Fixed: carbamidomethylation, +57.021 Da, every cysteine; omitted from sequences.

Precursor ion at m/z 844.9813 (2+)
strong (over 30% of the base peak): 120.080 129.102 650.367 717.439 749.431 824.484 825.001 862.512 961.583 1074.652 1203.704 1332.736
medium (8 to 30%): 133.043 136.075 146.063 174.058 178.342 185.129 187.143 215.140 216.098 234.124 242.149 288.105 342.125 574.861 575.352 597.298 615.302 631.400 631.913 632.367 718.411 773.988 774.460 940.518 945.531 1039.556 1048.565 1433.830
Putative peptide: LAATEEIVIVAIQYR
How sure: 99%
Mods: none
Chemical formula: C77H129N19O23
Monoisotopic mass: 1687.9509 Da
Matched intensity: 39%
Backbone bonds with an ion: 8 of 14
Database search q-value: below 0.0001
Observed mass: 1687.948 Da
Annotated peaks: 136.075 Imm-Y; 185.129 b2; 597.298 b6-H2O; 615.302 b6; 650.367 y5; 749.431 y6; 862.512 y7; 940.518 b9; 961.583 y8; 1074.652 y9; 1203.704 y10; 1332.736 y11

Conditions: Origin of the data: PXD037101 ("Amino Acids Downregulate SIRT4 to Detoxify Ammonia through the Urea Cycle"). Taxonomy: Mus musculus. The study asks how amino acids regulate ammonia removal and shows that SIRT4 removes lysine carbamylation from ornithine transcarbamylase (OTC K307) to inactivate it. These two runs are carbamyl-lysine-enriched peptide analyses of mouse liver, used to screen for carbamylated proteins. Conditions of this sample: material: liver; extract: carbamyl-lysine peptide immunoenrichment. The peptides result from digestion with trypsin. Precursors were fragmented using HCD; instrument: Orbitrap Fusion Lumos.